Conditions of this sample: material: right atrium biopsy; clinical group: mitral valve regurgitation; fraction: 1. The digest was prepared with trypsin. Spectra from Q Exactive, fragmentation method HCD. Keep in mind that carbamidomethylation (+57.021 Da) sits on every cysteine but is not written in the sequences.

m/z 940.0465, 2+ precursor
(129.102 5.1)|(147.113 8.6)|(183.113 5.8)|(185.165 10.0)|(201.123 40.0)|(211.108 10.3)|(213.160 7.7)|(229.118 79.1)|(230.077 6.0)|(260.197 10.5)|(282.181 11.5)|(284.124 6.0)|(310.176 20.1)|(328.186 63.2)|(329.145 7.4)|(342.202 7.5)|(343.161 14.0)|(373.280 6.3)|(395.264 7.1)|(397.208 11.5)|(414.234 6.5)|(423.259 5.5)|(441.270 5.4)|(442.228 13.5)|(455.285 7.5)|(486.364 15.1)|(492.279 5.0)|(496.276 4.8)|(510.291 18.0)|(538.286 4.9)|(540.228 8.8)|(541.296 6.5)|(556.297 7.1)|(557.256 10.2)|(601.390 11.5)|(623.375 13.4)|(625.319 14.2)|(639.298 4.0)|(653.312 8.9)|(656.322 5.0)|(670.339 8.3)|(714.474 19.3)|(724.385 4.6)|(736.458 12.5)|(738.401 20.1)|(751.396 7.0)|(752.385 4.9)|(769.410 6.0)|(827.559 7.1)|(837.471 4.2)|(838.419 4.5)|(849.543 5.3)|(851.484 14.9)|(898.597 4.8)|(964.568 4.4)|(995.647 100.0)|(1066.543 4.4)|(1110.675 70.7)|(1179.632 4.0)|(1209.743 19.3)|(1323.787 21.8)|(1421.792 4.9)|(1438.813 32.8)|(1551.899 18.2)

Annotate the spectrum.
147.113 (y1+), 260.197 (y2+), 373.280 (y3+), 486.364 (y4+), 601.390 (y5+), 714.474 (y6+), 827.559 (y7+), 898.597 (y8+), 995.647 (y9+), 1110.675 (y10+), 1209.743 (y11+), 1323.787 (y12+), 1438.813 (y13+), 1551.899 (y14+), 229.118 (b2+), 328.186 (b3+), 441.270 (b4+), 556.297 (b5+), 670.339 (b6+), 769.410 (b7+), 129.102 (y1-H2O+), 1421.792 (y13-NH3+), 211.108 (b2-H2O+), 310.176 (b3-H2O+), 423.259 (b4-H2O+), 538.286 (b5-H2O+), 653.312 (b6-NH3+), 751.396 (b7-H2O+), 752.385 (b7-NH3+), 201.123 (a2+), 185.165 (int(VL-CO)), 213.160 (int(VL)), 230.077 (int(DN)), 282.181 (int(PAI)), 284.124 (int(DPA)), 329.145 (int(DNV)), 342.202 (int(ILD)), 343.161 (int(LDN)), 395.264 (int(PAIL)), 397.208 (int(DPAI)), 442.228 (int(VLDN)), 455.285 (int(ILDL)), 510.291 (int(PAILD)), 623.375 (int(PAILDL))

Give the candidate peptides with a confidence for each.
EVVLDNVDPAILDLIIK
Confidence in the match: near certain, 99%

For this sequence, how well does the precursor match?
Error in ppm: +3.8 (calculated m/z 940.0430).